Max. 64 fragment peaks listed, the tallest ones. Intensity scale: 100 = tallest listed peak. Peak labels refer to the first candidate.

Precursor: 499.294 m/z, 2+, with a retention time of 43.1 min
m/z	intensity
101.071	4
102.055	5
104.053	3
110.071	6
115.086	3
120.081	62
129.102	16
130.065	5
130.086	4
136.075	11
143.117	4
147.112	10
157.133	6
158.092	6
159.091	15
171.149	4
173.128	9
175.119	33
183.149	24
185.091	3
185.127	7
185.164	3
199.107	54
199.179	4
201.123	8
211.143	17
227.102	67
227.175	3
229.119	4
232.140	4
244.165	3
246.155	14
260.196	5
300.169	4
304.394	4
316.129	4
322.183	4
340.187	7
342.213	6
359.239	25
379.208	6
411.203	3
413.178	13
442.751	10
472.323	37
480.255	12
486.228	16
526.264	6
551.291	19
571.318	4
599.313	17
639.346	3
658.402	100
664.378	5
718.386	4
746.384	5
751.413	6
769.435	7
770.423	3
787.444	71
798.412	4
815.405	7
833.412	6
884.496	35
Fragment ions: 102.055 is E immonium; 157.133 is internal-LA-CO; 158.092 is y1-NH3; 159.091 is W immonium; 175.119 is y1; 183.149 is a2; 185.127 is internal-LA; 199.107 is internal-PE-CO; 199.179 is internal-LL-CO; 211.143 is b2; 227.102 is internal-PE; 227.175 is internal-LL; 246.155 is y2; 300.169 is internal-WL; 316.129 is internal-EW; 340.187 is b3; 342.213 is y3-NH3; 359.239 is y3; 413.178 is internal-PEW; 442.751 is y7^2; 472.323 is y4; 526.264 is b4; 639.346 is b5; 658.402 is y5; 769.435 is y6-H2O; 770.423 is y6-NH3; 787.444 is y6; 884.496 is y7
Possible identities:
1. LPEWLLAR | 0.99
Modified residues: none
Calculated mass: 996.5757 Da
Explained intensity: 67%
Backbone bonds with an ion: 7 of 7
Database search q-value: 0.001
Protein: Uncharacterized protein (PCOR1329_LOCUS13095, A0ABN9QLX5)
Location: 41-48

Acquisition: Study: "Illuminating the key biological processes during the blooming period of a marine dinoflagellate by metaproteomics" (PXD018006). Sample species: Prorocentrum donghaiense. Recorded for this sample: material: cells (field phytoplankton); setting: coastal sea, dinoflagellate bloom area; extract: tryptic peptides, high-pH reversed-phase fraction. Enzyme used for proteolysis: trypsin. Recorded with HCD fragmentation (instrument: Q Exactive HF).